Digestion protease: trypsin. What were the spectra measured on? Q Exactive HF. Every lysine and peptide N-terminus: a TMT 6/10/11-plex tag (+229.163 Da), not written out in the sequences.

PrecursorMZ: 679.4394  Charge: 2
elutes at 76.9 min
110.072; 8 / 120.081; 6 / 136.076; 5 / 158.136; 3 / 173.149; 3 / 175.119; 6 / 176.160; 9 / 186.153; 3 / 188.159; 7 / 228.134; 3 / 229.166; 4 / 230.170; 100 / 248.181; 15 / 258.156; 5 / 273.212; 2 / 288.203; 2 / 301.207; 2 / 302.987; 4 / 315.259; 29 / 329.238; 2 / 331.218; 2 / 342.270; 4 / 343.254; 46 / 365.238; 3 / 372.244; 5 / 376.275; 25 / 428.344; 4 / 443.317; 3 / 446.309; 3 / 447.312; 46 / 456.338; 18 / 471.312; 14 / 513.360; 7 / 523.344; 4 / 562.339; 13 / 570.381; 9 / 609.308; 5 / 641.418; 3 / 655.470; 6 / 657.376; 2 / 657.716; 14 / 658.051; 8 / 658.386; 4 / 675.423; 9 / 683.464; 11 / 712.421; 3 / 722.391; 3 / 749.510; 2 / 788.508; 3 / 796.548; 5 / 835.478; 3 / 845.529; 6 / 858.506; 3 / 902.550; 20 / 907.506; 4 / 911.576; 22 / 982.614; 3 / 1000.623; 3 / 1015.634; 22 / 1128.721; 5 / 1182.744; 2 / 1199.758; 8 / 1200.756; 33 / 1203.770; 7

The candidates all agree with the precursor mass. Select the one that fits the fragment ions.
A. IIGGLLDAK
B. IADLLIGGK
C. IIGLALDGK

A, sequence IIGGLLDAK.

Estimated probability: 0.99
Peak assignments: {"cleaved tag": 230.170, "y2": 447.312, "b1": 343.254, "a1": 315.259, "y1": 376.275, "b7": 911.576, "y8": 1015.634, "y7": 902.550, "b2": 456.338, "y3": 562.339, "b5": 683.464, "y4": 675.423, "b4": 570.381, "b3": 513.360, "a5": 655.470, "y6": 845.529, "b6": 796.548, "a2": 428.344, "b8": 982.614, "y5": 788.508, "IGG internal": 228.134}